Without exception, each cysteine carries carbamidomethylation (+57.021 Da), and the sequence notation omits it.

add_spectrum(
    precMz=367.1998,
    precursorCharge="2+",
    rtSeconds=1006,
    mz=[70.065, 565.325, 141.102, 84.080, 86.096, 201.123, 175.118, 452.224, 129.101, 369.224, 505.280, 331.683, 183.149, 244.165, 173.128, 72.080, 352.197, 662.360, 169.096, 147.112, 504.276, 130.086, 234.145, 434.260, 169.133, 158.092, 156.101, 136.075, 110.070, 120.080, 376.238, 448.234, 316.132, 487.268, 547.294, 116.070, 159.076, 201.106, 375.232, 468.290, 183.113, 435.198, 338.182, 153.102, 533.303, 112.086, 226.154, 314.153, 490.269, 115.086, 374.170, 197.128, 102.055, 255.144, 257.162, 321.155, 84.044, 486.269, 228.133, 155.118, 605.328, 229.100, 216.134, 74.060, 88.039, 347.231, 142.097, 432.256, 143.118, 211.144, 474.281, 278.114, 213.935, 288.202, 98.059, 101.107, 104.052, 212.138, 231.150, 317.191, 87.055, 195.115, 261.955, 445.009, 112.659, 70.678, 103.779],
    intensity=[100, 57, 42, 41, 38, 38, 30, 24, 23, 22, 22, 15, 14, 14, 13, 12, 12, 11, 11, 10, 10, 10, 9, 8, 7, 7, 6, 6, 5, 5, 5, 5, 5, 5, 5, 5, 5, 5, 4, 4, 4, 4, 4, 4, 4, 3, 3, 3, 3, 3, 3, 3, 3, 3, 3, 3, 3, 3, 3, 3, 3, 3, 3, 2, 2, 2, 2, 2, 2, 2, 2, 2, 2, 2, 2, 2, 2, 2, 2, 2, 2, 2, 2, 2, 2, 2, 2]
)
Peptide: APMSLSK
Probability: 0.99
Runners-up: none found
Monoisotopic mass: 732.3840 Da
Share of listed intensity explained: 43%
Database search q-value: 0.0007
Taxon: Toxoplasma gondii
Observed mass: 732.385 Da
Residues the ladder does not order: none
Labelled peaks:
  147.11 y1 +K
  234.15 y2 +S
  347.23 y3 +L
  434.26 y4 +S
  662.36 y6 +PM
  331.68 y6²⁺
  169.10 b2 +AP
  129.10 y1-H2O
  130.09 y1-NH3
  216.13 y2-H2O
  547.29 y5-H2O
  141.10 a2
  316.13 int. PMS
  70.07 imm. P
  84.08 imm. K-NH3
  86.10 imm. L/I
  101.11 imm. K
  104.05 imm. M

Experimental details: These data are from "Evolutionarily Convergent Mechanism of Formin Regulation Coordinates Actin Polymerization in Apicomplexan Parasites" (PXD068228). Source organism: Toxoplasma gondii ME49. Sample conditions: strain: ME49; extract: in-gel tryptic digest. enzyme=trypsin. Note that the instrument was Orbitrap Eclipse.